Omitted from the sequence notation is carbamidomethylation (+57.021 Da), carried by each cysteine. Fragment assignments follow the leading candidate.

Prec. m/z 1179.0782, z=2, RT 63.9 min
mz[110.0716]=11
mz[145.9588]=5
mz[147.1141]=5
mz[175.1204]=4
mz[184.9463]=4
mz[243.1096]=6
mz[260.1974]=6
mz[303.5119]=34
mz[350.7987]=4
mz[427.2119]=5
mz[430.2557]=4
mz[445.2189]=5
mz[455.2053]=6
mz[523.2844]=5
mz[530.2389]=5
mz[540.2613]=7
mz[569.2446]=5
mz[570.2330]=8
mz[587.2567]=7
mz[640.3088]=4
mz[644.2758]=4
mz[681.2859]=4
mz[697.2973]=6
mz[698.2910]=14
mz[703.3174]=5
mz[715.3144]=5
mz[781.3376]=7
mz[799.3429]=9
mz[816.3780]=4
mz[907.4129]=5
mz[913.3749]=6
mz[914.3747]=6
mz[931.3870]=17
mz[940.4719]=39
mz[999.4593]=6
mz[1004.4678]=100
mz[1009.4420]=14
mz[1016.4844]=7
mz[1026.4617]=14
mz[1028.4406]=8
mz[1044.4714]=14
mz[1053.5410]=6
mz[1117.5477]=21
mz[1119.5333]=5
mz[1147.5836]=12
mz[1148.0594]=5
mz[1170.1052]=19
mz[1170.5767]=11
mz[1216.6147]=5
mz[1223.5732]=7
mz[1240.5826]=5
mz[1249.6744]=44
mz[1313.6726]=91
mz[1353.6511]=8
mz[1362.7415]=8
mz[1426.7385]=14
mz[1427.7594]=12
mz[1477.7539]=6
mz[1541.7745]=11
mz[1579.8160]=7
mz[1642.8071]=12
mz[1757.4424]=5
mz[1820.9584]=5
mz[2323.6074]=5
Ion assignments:
m/z 175.1204: y(1)
m/z 540.2613: y(4)
m/z 703.3174: y(5)
m/z 907.4129: y(7)
m/z 1004.4678: y(8)
m/z 1117.5477: y(9)
m/z 1216.6147: y(10)
m/z 1313.6726: y(11)
m/z 1426.7385: y(12)
m/z 1541.7745: y(13)
m/z 1642.8071: y(14)
m/z 587.2567: b(6)
m/z 715.3144: b(7)
m/z 816.3780: b(8)
m/z 931.3870: b(9)
m/z 1044.4714: b(10)
m/z 1240.5826: b(12)
m/z 940.4719: y(8)-CH4SO
m/z 1249.6744: y(11)-CH4SO
m/z 455.2053: b(5)-H2O
m/z 569.2446: b(6)-H2O
m/z 570.2330: b(6)-NH3
m/z 697.2973: b(7)-H2O
m/z 698.2910: b(7)-NH3
m/z 799.3429: b(8)-NH3
m/z 913.3749: b(9)-H2O
m/z 914.3747: b(9)-NH3
m/z 1026.4617: b(10)-H2O
m/z 1223.5732: b(12)-NH3
m/z 1016.4844: a(10)
m/z 1170.5767: prec-NH3++
m/z 243.1096: int NQ
m/z 530.2389: int TWNQ
Peptide call: AGGTWNQTDLPVLPGFYM[Oxidation]AFR (almost certain)
Mods: oxidation on M18 | Elemental formula: C109H157N27O30S | Error: +4.6 ppm | From protein: Phage tail sheath family protein (KB449_26455, A0ABT6TP64) | Neutral mass: 2356.142 Da | Order taken from the database: A1-N6, G15-F16, M18-F20

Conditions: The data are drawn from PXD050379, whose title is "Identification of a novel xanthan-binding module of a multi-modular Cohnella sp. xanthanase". The biological source of the sample is Cohnella sp. A xanthan-degrading Cohnella sp. isolate from spoiled food thickener was grown on LB, glucose mineral medium or xanthan mineral medium. Culture supernatant secretomes (three biological replicates per medium) were compared by label-free proteomics to find xanthan-induced enzymes, leading to the xanthanase CspXan9 and its novel CBM66 xanthan-binding module. Cleaved with trypsin. Instrument: Q Exactive HF, HCD.